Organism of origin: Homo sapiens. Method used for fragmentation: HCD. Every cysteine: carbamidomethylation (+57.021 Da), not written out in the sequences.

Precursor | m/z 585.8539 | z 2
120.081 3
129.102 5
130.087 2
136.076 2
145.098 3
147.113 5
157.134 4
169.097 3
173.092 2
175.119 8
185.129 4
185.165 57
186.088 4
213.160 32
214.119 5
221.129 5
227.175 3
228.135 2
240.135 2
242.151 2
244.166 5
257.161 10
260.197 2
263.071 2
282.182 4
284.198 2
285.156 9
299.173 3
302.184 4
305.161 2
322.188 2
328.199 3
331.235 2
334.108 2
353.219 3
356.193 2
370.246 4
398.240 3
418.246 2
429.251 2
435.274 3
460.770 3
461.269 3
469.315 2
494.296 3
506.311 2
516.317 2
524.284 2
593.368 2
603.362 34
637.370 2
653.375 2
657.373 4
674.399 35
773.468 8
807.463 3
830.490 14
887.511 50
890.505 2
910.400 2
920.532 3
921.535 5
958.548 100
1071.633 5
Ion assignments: 175.119 [y1 +R], 322.188 [y2 +F], 435.274 [y3 +L], 506.311 [y4 +A], 603.362 [y5 +P], 674.399 [y6 +A], 773.468 [y7 +V], 830.490 [y8 +G], 887.511 [y9 +G], 958.548 [y10 +A], 1071.633 [y11 +L], 213.160 [b2 +VL], 284.198 [b3 +A], 398.240 [b5 +GG], 305.161 [y2-NH3], 418.246 [y3-NH3], 657.373 [y6-NH3], 185.165 [a2], 370.246 [a5], 157.134 [LA-CO internal], 169.097 [AP internal], 185.129 [LA internal], 186.088 [AGG internal], 214.119 [GGV internal], 228.135 [GVA internal], 240.135 [APA internal], 242.151 [LAG internal], 282.182 [PAL internal], 285.156 [AGGV internal], 299.173 [LAGG internal], 353.219 [APAL internal], 429.251 [PALF internal], 120.081 [imm(F)]
Candidate peptides:
1. VLAGGVAPALFR, probability 99%
Modifications: none
Chemical formula: C55H91N15O13
Bonds covered: 11 of 11
Protein: Fermitin family homolog 3 (FERMT3, Q86UX7)
Species: Homo sapiens
Observed mass: 1169.693 Da
Residues whose order the peaks leave open: none